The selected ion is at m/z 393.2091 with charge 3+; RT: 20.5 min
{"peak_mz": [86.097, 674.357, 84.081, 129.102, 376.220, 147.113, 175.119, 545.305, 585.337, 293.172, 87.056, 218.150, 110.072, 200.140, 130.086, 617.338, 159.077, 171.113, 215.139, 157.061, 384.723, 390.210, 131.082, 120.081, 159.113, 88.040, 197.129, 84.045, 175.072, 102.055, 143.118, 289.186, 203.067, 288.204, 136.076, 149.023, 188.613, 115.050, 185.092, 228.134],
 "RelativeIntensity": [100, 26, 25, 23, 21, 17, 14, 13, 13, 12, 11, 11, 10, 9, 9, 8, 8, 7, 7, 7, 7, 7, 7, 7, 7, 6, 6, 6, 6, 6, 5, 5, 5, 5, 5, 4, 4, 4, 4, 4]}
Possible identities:
#1 SLGTWGSLSAAK 90%
Modifications: none
Elemental formula: C52H84N14O17
Precursor mass error: -7.1 ppm
Explained intensity: 49%
Bonds covered: 4 of 11
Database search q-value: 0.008
Protein's organism: Mus musculus
Assigned peaks: 147.113 y1, 218.150 y2, 289.186 y3, 376.220 y4, 188.613 y4^2, 129.102 y1-18, 130.086 y1-17, 200.140 y2-18, 84.081 immonium K-17, 86.097 immonium L/I

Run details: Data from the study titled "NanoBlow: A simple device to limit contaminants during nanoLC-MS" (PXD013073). The sample analysed here came from Mus musculus. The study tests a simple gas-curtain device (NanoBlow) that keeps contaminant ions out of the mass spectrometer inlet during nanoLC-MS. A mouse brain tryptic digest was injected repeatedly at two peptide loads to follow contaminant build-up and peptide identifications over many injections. The protease used was trypsin. Fragmentation was carried out by HCD, with Q Exactive as the instrument.